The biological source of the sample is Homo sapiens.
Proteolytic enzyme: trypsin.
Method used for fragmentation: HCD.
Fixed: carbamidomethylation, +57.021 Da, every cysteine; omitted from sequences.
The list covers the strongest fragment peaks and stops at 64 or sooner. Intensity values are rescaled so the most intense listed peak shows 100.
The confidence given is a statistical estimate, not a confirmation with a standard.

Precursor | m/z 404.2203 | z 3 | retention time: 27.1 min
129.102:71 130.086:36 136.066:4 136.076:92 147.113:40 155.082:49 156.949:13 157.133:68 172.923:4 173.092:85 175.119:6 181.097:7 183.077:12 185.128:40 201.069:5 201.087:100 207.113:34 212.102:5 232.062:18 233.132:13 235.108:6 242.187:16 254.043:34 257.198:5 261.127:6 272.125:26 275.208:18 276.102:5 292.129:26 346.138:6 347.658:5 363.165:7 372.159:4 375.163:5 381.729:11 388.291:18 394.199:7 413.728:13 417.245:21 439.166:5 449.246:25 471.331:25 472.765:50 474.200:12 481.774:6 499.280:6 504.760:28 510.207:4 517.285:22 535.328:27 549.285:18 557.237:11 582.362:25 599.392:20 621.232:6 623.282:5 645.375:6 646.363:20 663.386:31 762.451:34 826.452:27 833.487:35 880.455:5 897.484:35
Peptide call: IAEAYQM[Oxidation]LKK 99%
Mods: oxidation on M7
Formula: C54H91N13O16S
Calculated mass: 1209.6427 Da
Bond coverage: 9 of 9
Species: Homo sapiens
Measured neutral mass: 1209.639 Da
Order taken from the database: none
Marked peaks:
136.076: immonium Y
129.102: y1-H2O
157.133: a2
185.128: b2
147.113: y1
130.086: y1-NH3
897.484: y7
833.487: y7-CH4SO
762.451: y6-CH4SO
663.386: y5
504.760: y8-H2O^2+
826.452: y6
535.328: y4
272.125: internal-AEA
471.331: y4-CH4SO
449.246: y7^2+
517.285: y9-CH4SO^2+
417.245: y7-CH4SO^2+
646.363: y5-NH3
388.291: y3
549.285: y9^2+
275.208: y2
413.728: y6^2+
381.729: y6-CH4SO^2+
363.165: internal-AYQ
257.198: y2-H2O
880.455: y7-NH3
439.166: internal-YQM[Oxidation]